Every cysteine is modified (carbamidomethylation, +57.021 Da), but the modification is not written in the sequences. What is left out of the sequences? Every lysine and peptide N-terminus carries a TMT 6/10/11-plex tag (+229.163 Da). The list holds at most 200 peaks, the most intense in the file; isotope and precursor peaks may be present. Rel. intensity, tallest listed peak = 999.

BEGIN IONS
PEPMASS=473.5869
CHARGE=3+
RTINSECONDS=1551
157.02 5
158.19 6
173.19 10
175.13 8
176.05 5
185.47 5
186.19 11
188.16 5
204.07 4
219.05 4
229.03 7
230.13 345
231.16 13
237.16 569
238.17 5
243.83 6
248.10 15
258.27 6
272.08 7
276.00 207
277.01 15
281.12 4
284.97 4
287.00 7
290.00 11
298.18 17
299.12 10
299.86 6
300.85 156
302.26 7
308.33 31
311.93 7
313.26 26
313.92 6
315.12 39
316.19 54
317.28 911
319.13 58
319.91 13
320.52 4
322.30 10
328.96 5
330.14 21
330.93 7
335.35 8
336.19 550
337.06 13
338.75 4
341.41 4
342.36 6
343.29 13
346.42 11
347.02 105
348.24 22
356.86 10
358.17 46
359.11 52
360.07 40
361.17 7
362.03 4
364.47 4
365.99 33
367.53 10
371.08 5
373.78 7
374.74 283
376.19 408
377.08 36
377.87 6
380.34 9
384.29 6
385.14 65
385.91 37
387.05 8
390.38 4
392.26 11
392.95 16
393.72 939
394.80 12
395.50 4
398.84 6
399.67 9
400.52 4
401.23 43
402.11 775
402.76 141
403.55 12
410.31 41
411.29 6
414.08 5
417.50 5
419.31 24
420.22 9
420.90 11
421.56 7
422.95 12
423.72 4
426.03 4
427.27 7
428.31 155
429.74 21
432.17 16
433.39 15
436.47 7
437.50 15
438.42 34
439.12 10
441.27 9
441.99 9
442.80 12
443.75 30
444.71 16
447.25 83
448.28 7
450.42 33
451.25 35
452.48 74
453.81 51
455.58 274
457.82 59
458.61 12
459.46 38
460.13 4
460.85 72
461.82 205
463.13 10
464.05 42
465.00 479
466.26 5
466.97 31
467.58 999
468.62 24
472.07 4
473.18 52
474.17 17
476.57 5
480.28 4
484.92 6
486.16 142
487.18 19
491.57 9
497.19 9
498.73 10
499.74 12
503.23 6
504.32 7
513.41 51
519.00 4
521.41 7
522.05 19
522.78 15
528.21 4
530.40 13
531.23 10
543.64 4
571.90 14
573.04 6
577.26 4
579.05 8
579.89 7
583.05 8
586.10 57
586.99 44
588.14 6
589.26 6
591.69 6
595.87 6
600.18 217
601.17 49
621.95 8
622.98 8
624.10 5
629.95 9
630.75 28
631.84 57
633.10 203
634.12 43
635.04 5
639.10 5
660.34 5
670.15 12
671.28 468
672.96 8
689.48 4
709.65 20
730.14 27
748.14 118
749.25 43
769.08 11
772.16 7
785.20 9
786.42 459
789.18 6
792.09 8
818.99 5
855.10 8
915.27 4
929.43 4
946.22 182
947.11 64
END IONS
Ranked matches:
1) GAQNADCPK (99%)
Molecular formula: C53[13C]8H101N15[15N]2O19S | Mass error: -0.1 ppm | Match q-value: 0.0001 | Protein match: Isoaspartyl peptidase/L-asparaginase (Asrgl1, Q8C0M9) | Protein positions: 173-181 | Taxon: Mus musculus | Measured neutral mass: 1417.739 Da | Order not shown by the fragments: G1-Q3
Annotated peaks: b6++ at 393.72 | y3++ at 317.28 | y2++ at 237.16 | b5++ at 336.19 | b5+ at 671.28 | b6+ at 786.42 | y1+ at 376.19 | y4++ at 374.74 | b4+ at 600.18 | y3+ at 633.10 | b7+ at 946.22 | b4++ at 300.85 | b3+ at 486.16 | y4+ at 748.14 | b7+ 13C at 947.11 | y1-NH3+ at 359.11 | b4+ 13C at 601.17 | y4+ 13C at 749.25 | y3+ 13C at 634.12 | y5++ at 410.31 | y1+ 13C at 377.08 | a2+ at 330.14 | b3+ 13C at 487.18

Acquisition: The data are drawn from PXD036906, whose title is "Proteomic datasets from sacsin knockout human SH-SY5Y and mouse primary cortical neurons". Species sampled: Mus musculus. Digestion: trypsin. Fragmentation technique: CID. Fragment masses are of low resolution, good to about 0.5 m/z.